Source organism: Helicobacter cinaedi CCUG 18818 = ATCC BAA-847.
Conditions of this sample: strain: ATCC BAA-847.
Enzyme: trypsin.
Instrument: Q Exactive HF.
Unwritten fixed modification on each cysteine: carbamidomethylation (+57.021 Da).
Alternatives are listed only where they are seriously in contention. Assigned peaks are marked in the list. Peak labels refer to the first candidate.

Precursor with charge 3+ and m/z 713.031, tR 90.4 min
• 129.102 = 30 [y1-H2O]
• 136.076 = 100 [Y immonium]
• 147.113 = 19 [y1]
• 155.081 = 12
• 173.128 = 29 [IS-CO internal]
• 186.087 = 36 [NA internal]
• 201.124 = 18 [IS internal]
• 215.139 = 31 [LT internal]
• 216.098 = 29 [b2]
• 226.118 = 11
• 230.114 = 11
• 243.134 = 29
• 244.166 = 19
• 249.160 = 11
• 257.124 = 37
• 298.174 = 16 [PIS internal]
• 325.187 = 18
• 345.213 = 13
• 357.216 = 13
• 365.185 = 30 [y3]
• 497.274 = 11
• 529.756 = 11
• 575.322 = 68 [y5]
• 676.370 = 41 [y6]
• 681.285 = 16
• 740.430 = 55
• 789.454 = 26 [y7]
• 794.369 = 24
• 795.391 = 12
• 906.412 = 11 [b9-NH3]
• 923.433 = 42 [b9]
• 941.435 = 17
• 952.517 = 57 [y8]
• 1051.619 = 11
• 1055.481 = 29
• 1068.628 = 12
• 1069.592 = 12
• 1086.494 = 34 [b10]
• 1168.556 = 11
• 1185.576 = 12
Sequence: TNAGLHNTNYVYLTPISMK
Certainty: secure
Modified residues: none
Elemental formula: C95H149N25O29S
Calculated monoisotopic mass: 2136.0674 Da
Share of listed intensity explained: 60%
Backbone bonds with an ion: 9 of 18
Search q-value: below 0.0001
From protein: phosphatidylserine decarboxylase (psd, A0ABN0BDJ6)
Location: 202-220
Organism: Helicobacter cinaedi
Order taken from the database: T1-N2, A3-N9, P15-I16, S17-M18